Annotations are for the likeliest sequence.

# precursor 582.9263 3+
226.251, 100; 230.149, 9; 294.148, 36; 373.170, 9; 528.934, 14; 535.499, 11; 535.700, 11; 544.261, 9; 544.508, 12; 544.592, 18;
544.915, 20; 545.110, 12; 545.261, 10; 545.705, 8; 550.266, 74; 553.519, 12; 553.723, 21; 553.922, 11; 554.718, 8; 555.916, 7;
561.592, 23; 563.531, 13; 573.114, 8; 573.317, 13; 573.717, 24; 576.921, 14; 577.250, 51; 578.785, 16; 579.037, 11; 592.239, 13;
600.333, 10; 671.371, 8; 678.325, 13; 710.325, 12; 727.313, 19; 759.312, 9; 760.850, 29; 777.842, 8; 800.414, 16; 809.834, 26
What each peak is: y(2) at 294.148, y(13)^2 at 759.312, y(14)^2 at 809.834, b(2) at 230.149, b(6) at 600.333, b(7) at 671.371, b(8) at 800.414, b(13)^2 at 727.313, y(5)-H3PO4 at 592.239, y(13)-H3PO4^2 at 710.325, y(14)-H3PO4^2 at 760.850, y(14)-CH4SO^2 at 777.842, b(13)-H3PO4^2 at 678.325, prec-H3PO4^3 at 550.266, prec-CH4SO^3 at 561.592, prec-H2O^3 at 576.921, prec-NH3^3 at 577.250, int(TEAA) at 373.170
Putative IDs:
1. KTEAAVAEEKS[+79.9663]NDM[+15.9949]K 99%
Precursor mass error: +1.6 ppm
Bond coverage: 6 of 14
Precursor neutral mass: 1745.757 Da

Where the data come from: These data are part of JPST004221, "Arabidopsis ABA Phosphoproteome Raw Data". The origin of the sample is Arabidopsis thaliana. Conditions of this sample: strain: Col-0; genotype: wild type; material: shoot; treatment: abscisic acid (ABA); dose: 50 µM; time: 90 min; extract: phosphopeptide enrichment (HAMMOC). Cleaved with trypsin. Fragmentation was carried out by HCD, with Q Exactive as the instrument.